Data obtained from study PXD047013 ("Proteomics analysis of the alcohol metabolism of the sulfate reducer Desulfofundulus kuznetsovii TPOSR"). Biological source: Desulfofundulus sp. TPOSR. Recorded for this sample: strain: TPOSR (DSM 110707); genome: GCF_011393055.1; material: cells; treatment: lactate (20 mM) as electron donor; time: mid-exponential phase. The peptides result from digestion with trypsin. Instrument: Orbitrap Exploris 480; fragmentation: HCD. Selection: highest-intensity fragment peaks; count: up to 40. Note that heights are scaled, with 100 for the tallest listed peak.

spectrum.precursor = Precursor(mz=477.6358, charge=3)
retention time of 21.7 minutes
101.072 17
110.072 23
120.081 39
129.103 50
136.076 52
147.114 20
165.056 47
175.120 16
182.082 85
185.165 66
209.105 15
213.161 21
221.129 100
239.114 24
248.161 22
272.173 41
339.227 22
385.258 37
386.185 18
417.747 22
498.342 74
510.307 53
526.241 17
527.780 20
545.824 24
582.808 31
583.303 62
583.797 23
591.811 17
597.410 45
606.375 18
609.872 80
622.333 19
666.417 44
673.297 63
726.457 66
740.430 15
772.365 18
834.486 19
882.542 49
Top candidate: unassigned
Precursor neutral mass: 1429.886 Da